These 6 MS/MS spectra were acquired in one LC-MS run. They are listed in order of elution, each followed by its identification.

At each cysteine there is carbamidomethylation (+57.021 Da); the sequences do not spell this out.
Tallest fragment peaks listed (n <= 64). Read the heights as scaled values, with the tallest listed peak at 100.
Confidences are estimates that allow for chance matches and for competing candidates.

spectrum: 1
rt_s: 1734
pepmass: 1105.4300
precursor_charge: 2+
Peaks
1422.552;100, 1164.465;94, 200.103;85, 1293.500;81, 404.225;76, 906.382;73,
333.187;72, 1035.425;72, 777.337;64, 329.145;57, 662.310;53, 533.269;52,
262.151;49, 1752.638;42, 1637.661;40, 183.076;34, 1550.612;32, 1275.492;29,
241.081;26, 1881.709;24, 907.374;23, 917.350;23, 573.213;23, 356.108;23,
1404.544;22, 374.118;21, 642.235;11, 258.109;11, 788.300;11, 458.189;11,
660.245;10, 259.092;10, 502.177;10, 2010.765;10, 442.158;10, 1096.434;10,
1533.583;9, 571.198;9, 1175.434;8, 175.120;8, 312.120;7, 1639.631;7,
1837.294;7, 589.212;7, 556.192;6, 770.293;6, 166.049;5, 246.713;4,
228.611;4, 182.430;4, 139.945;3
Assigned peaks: {"175.120": "y1+ +R", "262.151": "y2+ +S", "333.187": "y3+ +A", "404.225": "y4+ +A", "533.269": "y5+ +E", "662.310": "y6+ +E", "777.337": "y7+ +D", "906.382": "y8+ +E", "1035.425": "y9+ +E", "1164.465": "y10+ +E", "1293.500": "y11+ +E", "1422.552": "y12+ +E", "1550.612": "y13+ +Q", "1881.709": "y16+ +EDS", "2010.765": "y17+ +E", "200.103": "b2+ +AQ", "329.145": "b3+ +E", "458.189": "b4+ +E", "573.213": "b5+ +D", "660.245": "b6+ +S", "788.300": "b7+ +Q", "917.350": "b8+ +E", "1175.434": "b10+ +EE", "1275.492": "y11-H2O+", "1404.544": "y12-H2O+", "1533.583": "y13-NH3+", "183.076": "b2-NH3+", "312.120": "b3-NH3+", "556.192": "b5-NH3+", "642.235": "b6-H2O+", "770.293": "b7-H2O+", "1096.434": "precursor-H2O++", "241.081": "EE-H2O internal", "258.109": "QE internal", "259.092": "EE internal", "356.108": "EED-H2O internal", "374.118": "EED internal", "502.177": "QEED internal"}
Possible identities:
1) AQEEDSQEEEEEDEEAASR (prob. 99%)
Elemental formula: C84H128N24O46
Explained intensity: 89%
Cleavages seen: 17 of 18
Taxon: Homo sapiens

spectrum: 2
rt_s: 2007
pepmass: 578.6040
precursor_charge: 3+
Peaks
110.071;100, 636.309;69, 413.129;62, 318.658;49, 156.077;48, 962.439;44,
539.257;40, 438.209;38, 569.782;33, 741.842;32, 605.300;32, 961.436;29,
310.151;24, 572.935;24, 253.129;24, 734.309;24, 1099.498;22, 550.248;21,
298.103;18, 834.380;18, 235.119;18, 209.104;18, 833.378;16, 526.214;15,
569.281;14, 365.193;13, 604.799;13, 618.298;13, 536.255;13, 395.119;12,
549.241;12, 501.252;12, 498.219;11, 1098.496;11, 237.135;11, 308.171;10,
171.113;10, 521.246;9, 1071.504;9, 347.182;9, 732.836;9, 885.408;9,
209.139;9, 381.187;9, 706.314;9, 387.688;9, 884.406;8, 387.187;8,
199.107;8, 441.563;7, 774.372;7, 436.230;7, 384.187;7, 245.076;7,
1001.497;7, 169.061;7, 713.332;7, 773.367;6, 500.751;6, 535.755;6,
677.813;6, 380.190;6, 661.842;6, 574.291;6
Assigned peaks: {"156.077": "y1+ +H", "253.129": "y2+ +P", "310.151": "y3+ +G", "381.187": "y4+ +A", "438.209": "y5+ +G", "539.257": "y6+ +T", "636.309": "y7+ +P", "318.658": "y7++", "773.367": "y8+ +H", "387.187": "y8++", "500.751": "y10++ +VQ", "569.281": "y11++ +H", "604.799": "y12++ +A", "169.061": "b2+ +(pyro)-QG", "298.103": "b3+ +E", "413.129": "b4+ +D", "526.214": "b5+ +L", "734.309": "b7+ +AH", "833.378": "b8+ +V", "961.436": "b9+ +Q", "1098.496": "b10+ +H", "235.119": "y2-H2O+", "521.246": "y6-H2O+", "618.298": "y7-H2O+", "884.406": "y9-NH3+", "774.372": "y15-H2O++", "395.119": "b4-H2O+", "498.219": "a5+", "706.314": "a7+", "171.113": "PT-CO internal", "199.107": "PT internal", "209.104": "AH internal", "209.139": "HV-CO internal", "237.135": "HV internal", "245.076": "ED internal", "308.171": "AHV internal", "365.193": "HVQ internal", "384.187": "PTGAG internal", "436.230": "AHVQ internal", "110.071": "imm. H", "885.408": "y9-NH3+ isotope"}
Possible identities:
1) (pyro)-QGEDLAHVQHPTGAGPH (prob. 99%)
Elemental formula: C74H108N24O25
Explained intensity: 70%
Cleavages seen: 15 of 16
Taxon: Homo sapiens

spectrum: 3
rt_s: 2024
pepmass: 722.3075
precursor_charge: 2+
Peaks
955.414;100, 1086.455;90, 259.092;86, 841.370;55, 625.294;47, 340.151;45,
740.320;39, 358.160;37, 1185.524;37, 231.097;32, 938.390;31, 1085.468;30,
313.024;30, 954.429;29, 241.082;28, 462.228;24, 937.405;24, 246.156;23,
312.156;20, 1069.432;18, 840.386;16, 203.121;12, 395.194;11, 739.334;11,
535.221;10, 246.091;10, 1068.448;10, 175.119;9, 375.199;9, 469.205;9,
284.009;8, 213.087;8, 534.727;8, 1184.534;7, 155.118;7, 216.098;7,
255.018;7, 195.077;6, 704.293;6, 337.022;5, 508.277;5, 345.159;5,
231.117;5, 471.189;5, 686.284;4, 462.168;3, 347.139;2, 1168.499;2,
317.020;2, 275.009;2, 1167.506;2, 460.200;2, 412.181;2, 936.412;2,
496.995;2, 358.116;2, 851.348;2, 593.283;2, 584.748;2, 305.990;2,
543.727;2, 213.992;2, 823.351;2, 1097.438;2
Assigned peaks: {"175.119": "y1+ +R", "246.156": "y2+ +A", "375.199": "y3+ +E", "462.228": "y4+ +S", "625.294": "y5+ +Y", "740.320": "y6+ +N(deam)", "841.370": "y7+ +T", "955.414": "y8+ +N", "1086.455": "y9+ +M", "543.727": "y9++", "1185.524": "y10+ +V", "259.092": "b2+ +EE", "358.160": "b3+ +V", "704.293": "b6+ +MNT", "412.181": "y7-H2O++", "937.405": "y8-H2O+", "938.390": "y8-NH3+", "469.205": "y8-H2O++", "1068.448": "y9-H2O+", "534.727": "y9-H2O++", "535.221": "y9-NH3++", "1167.506": "y10-H2O+", "1168.499": "y10-NH3+", "584.748": "y10-NH3++", "241.082": "b2-H2O+", "340.151": "b3-H2O+", "471.189": "b4-H2O+", "686.284": "b6-H2O+", "231.097": "a2+", "203.121": "VM-CO internal", "216.098": "NT internal", "231.117": "VM internal", "246.091": "MN internal", "345.159": "VMN internal", "347.139": "MNT internal", "462.168": "MNTN(deam) internal"}
Possible identities:
1) EEVMNTN(deam)YSEAR (prob. 99%)
Elemental formula: C58H90N16O25S
Explained intensity: 77%
Cleavages seen: 10 of 11
Taxon: Homo sapiens

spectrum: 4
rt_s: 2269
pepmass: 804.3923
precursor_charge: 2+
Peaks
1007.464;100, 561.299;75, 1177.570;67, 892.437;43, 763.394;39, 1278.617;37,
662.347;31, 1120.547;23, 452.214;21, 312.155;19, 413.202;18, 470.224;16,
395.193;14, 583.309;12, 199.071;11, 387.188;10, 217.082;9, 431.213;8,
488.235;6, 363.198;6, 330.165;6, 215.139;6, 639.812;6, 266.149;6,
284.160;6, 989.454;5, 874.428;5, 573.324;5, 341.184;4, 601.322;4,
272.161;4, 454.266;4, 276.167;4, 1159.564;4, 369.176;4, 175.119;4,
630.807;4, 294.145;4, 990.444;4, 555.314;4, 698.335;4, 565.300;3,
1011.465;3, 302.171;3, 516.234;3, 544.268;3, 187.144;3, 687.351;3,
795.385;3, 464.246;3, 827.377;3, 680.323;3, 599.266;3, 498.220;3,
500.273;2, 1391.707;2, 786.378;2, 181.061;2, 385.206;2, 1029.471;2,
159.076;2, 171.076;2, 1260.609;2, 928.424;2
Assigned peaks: {"175.119": "y1+ +R", "276.167": "y2+ +T", "363.198": "y3+ +S", "464.246": "y4+ +T", "561.299": "y5+ +P", "662.347": "y6+ +T", "763.394": "y7+ +T", "892.437": "y8+ +E", "1007.464": "y9+ +D", "1120.547": "y10+ +L", "1177.570": "y11+ +G", "1278.617": "y12+ +T", "639.812": "y12++", "1391.707": "y13+ +L", "217.082": "b2+ +ES", "330.165": "b3+ +L", "431.213": "b4+ +T", "488.235": "b5+ +G", "601.322": "b6+ +L", "544.268": "y5-NH3+", "874.428": "y8-H2O+", "989.454": "y9-H2O+", "990.444": "y9-NH3+", "1159.564": "y11-H2O+", "1260.609": "y12-H2O+", "630.807": "y12-H2O++", "687.351": "y13-H2O++", "199.071": "b2-H2O+", "312.155": "b3-H2O+", "413.202": "b4-H2O+", "470.224": "b5-H2O+", "583.309": "b6-H2O+", "698.335": "b7-H2O+", "827.377": "b8-H2O+", "928.424": "b9-H2O+", "1029.471": "b10-H2O+", "302.171": "a3+", "573.324": "a6+", "795.385": "precursor-H2O++", "159.076": "TG internal", "187.144": "LT-CO internal", "215.139": "LT internal", "272.161": "LTG internal", "387.188": "TGLD internal"}
Possible identities:
1) ESLTGLDETTPTSTR (prob. 99%)
Elemental formula: C65H110N18O29
Explained intensity: 87%
Cleavages seen: 13 of 14
Taxon: Homo sapiens

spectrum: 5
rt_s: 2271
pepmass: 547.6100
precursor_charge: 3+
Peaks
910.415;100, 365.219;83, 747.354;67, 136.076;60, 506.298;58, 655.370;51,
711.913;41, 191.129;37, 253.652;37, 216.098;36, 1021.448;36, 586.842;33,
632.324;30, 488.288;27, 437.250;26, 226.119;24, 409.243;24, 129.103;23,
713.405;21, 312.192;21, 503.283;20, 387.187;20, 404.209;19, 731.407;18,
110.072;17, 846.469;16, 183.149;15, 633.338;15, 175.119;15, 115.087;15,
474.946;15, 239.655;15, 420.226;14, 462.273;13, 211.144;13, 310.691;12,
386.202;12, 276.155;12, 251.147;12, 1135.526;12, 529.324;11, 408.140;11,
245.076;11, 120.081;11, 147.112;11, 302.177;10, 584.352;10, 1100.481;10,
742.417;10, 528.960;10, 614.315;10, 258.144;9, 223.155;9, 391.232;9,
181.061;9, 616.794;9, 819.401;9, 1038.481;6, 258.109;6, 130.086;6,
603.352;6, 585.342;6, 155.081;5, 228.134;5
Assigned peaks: {"147.112": "y1+ +K", "276.155": "y2+ +E", "404.209": "y3+ +Q", "503.283": "y4+ +V", "632.324": "y5+ +E", "747.354": "y6+ +D", "910.415": "y7+ +Y", "1038.481": "y8+ +Q", "1135.526": "y9+ +P", "616.794": "y10++ +P", "211.144": "b2+ +PL", "312.192": "b3+ +T", "409.243": "b4+ +P", "506.298": "b5+ +P", "603.352": "b6+ +P", "731.407": "b7+ +Q", "129.103": "y1-H2O+", "130.086": "y1-NH3+", "258.144": "y2-H2O+", "386.202": "y3-H2O+", "387.187": "y3-NH3+", "614.315": "y5-H2O+", "1021.448": "y8-NH3+", "391.232": "b4-H2O+", "488.288": "b5-H2O+", "585.342": "b6-H2O+", "713.405": "b7-H2O+", "183.149": "a2+", "226.119": "PQ internal", "228.134": "VQ internal", "245.076": "DE internal", "258.109": "QE internal", "408.140": "YDE internal", "420.226": "PPPQ internal", "136.076": "imm. Y"}
Possible identities:
1) PLTPPPQYDEVQEK (prob. 99%)
Elemental formula: C74H113N17O25
Explained intensity: 56%
Cleavages seen: 12 of 13
Taxon: Homo sapiens

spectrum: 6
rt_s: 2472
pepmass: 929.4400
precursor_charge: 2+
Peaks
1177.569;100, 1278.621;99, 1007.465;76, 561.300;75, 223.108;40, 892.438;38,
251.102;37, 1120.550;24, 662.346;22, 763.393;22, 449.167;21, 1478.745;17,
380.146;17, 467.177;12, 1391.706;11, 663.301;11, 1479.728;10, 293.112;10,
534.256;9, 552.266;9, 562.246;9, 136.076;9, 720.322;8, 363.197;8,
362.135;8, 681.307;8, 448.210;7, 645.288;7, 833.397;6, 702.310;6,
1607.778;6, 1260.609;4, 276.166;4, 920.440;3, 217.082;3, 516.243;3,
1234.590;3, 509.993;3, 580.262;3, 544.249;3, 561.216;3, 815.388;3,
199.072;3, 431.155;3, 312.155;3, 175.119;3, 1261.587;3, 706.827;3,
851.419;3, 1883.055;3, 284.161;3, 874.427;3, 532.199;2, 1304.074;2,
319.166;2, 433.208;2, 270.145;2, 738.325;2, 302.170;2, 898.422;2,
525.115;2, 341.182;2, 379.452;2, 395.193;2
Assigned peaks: {"175.119": "y1+ +R", "276.166": "y2+ +T", "363.197": "y3+ +S", "561.300": "y5+ +PT", "662.346": "y6+ +T", "763.393": "y7+ +T", "892.438": "y8+ +E", "1007.465": "y9+ +D", "1120.550": "y10+ +L", "1177.569": "y11+ +G", "1278.621": "y12+ +T", "1391.706": "y13+ +L", "1478.745": "y14+ +S", "1607.778": "y15+ +E", "251.102": "b2+ +SY", "380.146": "b3+ +E", "467.177": "b4+ +S", "580.262": "b5+ +L", "681.307": "b6+ +T", "738.325": "b7+ +G", "851.419": "b8+ +L", "874.427": "y8-H2O+", "552.266": "y10-NH3++", "1260.609": "y12-H2O+", "1261.587": "y12-NH3+", "362.135": "b3-H2O+", "449.167": "b4-H2O+", "562.246": "b5-H2O+", "663.301": "b6-H2O+", "720.322": "b7-H2O+", "833.397": "b8-H2O+", "223.108": "a2+", "920.440": "precursor-H2O++", "199.072": "ES-H2O internal", "217.082": "ES internal", "284.161": "SLT-H2O internal", "293.112": "YE internal", "302.170": "SLT internal", "136.076": "imm. Y"}
Possible identities:
1) SYESLTGLDETTPTSTR (prob. 99%)
Elemental formula: C77H124N20O33
Explained intensity: 89%
Cleavages seen: 14 of 16
Taxon: Homo sapiens

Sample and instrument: The sample analysed here came from Homo sapiens. Fragmentation was carried out by HCD.